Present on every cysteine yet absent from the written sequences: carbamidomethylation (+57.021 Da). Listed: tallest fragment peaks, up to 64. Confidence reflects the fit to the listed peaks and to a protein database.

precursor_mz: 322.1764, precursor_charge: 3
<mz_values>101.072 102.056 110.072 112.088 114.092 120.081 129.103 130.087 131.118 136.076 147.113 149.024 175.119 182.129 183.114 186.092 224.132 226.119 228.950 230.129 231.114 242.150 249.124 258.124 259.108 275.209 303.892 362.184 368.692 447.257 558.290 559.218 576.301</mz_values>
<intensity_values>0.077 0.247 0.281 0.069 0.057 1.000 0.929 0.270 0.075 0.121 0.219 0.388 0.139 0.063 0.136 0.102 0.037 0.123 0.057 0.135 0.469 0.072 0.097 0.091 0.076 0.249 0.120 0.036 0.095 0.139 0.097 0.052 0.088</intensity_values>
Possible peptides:
  IQFEGDKK (almost certain, 99%)
PTMs: none
Calculated monoisotopic mass: 963.5025 Da
Mass error: +5.0 ppm
Neutral mass: 963.507 Da
Identified fragments:
ion	m/z
immonium F	120.081
y1-H2O	129.103
y1-NH3	130.087
y2	275.209
immonium E	102.056
y1	147.113
y4	447.257
y5-H2O	558.290
y5	576.301
immonium Q	101.072
b2	242.150
y4^2+	224.132

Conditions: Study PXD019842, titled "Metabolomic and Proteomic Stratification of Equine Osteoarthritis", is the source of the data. The sample derives from Equus caballus. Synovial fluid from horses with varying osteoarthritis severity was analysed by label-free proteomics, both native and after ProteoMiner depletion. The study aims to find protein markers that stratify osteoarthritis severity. The sample: material: synovial fluid; extract: ProteoMiner depleted. Enzyme: trypsin. The mass spectrometer was Q Exactive.